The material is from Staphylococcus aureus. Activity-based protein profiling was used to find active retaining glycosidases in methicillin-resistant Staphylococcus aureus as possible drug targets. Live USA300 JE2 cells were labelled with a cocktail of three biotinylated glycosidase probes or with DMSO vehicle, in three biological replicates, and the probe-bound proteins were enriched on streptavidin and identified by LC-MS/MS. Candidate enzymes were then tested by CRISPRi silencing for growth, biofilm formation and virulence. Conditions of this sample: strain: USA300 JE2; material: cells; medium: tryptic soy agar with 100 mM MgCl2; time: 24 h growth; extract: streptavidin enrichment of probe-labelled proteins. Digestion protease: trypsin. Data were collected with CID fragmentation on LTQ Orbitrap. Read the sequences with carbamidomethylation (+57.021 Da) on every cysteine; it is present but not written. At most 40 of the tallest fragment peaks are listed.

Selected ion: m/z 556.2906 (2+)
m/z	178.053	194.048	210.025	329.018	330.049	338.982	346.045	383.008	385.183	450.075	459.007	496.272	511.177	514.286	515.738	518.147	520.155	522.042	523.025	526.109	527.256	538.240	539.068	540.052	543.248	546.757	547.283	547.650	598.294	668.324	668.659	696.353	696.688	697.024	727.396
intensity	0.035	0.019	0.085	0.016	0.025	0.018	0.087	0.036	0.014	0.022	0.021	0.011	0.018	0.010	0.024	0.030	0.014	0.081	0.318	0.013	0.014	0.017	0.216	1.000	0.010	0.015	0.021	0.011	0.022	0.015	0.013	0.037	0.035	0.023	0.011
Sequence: ALESIAAAHQT
Confidence in the match: 35%
Lower-ranked matches: ALESLAAAHQT 35%; anything else 30%
Observed mass: 1110.567 Da
Interpreted peaks (top candidate):
385.183,y3
527.256,y5
598.294,y6
514.286,b5
727.396,b8
496.272,b5-H2O
547.283,p-H2O++